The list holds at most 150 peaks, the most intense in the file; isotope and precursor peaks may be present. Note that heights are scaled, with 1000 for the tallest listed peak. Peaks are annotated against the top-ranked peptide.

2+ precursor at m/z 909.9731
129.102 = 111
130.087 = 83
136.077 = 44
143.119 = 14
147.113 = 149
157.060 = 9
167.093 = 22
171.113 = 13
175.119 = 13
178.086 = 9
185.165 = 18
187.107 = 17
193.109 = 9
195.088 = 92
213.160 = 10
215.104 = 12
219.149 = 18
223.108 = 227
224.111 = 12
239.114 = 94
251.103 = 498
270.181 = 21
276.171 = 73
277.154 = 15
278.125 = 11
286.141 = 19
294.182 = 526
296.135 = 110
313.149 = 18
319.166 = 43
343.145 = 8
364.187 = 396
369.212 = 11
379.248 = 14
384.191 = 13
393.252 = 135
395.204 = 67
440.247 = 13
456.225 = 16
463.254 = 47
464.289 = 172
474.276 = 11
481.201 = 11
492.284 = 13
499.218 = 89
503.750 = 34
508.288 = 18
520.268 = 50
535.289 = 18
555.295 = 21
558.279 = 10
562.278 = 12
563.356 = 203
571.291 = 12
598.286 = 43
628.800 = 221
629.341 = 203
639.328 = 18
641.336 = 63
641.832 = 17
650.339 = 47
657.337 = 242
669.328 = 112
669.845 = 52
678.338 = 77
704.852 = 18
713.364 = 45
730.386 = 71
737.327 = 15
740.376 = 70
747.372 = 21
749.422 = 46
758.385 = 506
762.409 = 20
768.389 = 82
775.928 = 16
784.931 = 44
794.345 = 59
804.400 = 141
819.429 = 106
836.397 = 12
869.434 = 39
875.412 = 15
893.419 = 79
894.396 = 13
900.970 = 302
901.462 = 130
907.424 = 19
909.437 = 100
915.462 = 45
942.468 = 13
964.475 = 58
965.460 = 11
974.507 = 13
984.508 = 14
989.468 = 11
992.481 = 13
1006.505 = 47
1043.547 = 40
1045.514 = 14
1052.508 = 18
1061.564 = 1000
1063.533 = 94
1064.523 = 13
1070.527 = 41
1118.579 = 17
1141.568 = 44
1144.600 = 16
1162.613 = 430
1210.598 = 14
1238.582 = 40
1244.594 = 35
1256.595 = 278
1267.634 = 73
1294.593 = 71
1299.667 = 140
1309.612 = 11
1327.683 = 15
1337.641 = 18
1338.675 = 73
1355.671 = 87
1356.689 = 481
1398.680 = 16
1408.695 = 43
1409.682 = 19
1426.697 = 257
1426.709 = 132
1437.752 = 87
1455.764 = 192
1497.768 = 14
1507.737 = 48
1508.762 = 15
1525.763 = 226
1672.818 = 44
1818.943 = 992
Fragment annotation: 147.113: y(1) | 294.182: y(2) | 393.252: y(3) | 464.289: y(4) | 563.356: y(5) | 749.422: y(7) | 1061.564: y(10) | 1162.613: y(11) | 1299.667: y(12) | 650.339: y(12)^2+ | 1356.689: y(13) | 1455.764: y(14) | 784.931: y(15)^2+ | 251.103: b(2) | 364.187: b(3) | 463.254: b(4) | 657.337: b(6) | 758.385: b(7) | 942.468: b(9) | 1070.527: b(10) | 1141.568: b(11) | 571.291: b(11)^2+ | 1256.595: b(12) | 628.800: b(12)^2+ | 1355.671: b(13) | 678.338: b(13)^2+ | 1426.697: b(14) | 1525.763: b(15) | 1672.818: b(16) | 129.102: y(1)-H2O | 130.087: y(1)-NH3 | 276.171: y(2)-H2O | 277.154: y(2)-NH3 | 1043.547: y(10)-H2O | 1144.600: y(11)-H2O | 641.336: y(12)-H2O^2+ | 1338.675: y(13)-H2O | 669.845: y(13)-H2O^2+ | 1437.752: y(14)-H2O | 775.928: y(15)-H2O^2+ | 639.328: b(6)-H2O | 740.376: b(7)-H2O | 1052.508: b(10)-H2O | 562.278: b(11)-H2O^2+ | 1238.582: b(12)-H2O | 1337.641: b(13)-H2O | 669.328: b(13)-H2O^2+ | 1408.695: b(14)-H2O | 704.852: b(14)-H2O^2+ | 223.108: a(2) | 629.341: a(6) | 730.386: a(7) | 1497.768: a(15) | 900.970: precursor-H2O^2+ | 1818.943: precursor | 143.119: int. VA-CO | 167.093: int. GH-CO | 171.113: int. VA | 185.165: int. IV-CO | 187.107: int. DV-CO | 195.088: int. GH | 213.160: int. IV | 215.104: int. DV | 239.114: int. HT | 270.181: int. IVG | 278.125: int. GHT-H2O | 286.141: int. TPS | 296.135: int. GHT | 313.149: int. PSQ | 384.191: int. PSQA | 395.204: int. VGHT | 499.218: int. PSQAD | 598.286: int. PSQADV | 136.077: imm(Y) | 224.111: a(2) isotope | 641.832: y(12)-H2O^2+ isotope
Best hit: SYIVGHTPSQADVAVFK, near certain, 99%
PTMs: none | Molecular formula: C83H127N21O25 | Error: +0.2 ppm | Share of listed intensity explained: 83% | From protein: Elongation factor 1-beta (BJF96_g4821, A0A2J8CWZ0) | Protein positions: 23-39 | Species: Verticillium dahliae | Residues the ladder does not order: S1-Y2, P8-S9

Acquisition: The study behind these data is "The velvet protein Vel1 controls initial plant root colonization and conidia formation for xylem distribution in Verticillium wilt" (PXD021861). The sample was sourced from Verticillium dahliae JR2. The proteins were cleaved with trypsin. Mass spectrometer used: Q Exactive HF. Processing: isotope clusters collapsed and converted to charge 1; other peaks left as measured.